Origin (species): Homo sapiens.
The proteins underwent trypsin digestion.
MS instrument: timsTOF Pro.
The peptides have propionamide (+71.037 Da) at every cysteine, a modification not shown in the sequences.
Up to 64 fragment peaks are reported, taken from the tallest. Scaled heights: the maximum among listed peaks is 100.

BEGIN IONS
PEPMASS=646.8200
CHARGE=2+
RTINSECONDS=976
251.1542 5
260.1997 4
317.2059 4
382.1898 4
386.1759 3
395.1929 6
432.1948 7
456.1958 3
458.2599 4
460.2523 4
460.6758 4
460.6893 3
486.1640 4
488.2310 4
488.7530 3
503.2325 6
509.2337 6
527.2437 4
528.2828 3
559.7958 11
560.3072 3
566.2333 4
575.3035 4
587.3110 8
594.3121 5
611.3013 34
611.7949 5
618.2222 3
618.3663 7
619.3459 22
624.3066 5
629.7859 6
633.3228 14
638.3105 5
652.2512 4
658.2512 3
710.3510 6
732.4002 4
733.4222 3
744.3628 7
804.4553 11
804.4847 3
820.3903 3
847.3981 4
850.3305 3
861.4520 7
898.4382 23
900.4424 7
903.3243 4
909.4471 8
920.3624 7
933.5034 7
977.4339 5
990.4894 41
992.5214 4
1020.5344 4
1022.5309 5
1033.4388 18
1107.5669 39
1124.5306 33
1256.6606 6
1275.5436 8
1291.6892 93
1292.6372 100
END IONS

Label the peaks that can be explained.
- 260.1997: y2 +LK
- 618.3663: y5 +CAI
- 732.4002: y6 +N
- 861.4520: y7 +E
- 990.4894: y8 +E
- 559.7958: y9++ +K
- 432.1948: b3 +CKE
- 920.3624: b7
- 460.6893: b7++
- 1033.4388: b8 +I
- 658.2512: b5-NH3
- 903.3243: b7-NH3
- 638.3105: precursor-NH3++
- 1292.6372: precursor

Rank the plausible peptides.
- CKEENCAILK (firm, 99%)
Probable second peptide in the scan: APPEPGPESGQAR, 2+, precursor 646.82. Ions: b4 395.1929, y7 744.3628, y9 898.4382, y11 1124.5306